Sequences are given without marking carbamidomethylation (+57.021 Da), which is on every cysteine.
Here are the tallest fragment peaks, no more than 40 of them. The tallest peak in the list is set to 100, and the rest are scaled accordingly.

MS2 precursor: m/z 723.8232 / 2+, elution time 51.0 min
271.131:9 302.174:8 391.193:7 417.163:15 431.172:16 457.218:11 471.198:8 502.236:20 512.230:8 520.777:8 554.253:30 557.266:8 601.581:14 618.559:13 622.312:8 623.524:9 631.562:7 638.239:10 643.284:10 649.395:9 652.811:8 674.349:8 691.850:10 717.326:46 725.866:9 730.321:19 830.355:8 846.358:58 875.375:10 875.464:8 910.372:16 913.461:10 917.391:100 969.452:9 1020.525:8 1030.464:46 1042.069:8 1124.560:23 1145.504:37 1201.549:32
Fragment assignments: y3+ +ESR = 391.193 | y4+ +Y = 554.253 | y5+ +Y = 717.326 | y6+ +E = 846.358 | y7+ +A = 917.391 | y8+ +L = 1030.464 | y9+ +D = 1145.504 | b4+ = 417.163 | b7+ +LAE = 730.321 | b5-H2O+ = 512.230 | b8-H2O+ = 875.375
Sequence: SDVDLAEYYESR (confident)
Mods: none | Molecular formula: C62H91N15O25 | Mass error: +0.5 ppm | Explained intensity: 54% | Cleavages seen: 7 of 11 | Observed mass: 1445.632 Da | Order not shown by the fragments: S1-V3, E10-R12

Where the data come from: Peptides were produced with trypsin as the protease. Note that the instrument was timsTOF Pro.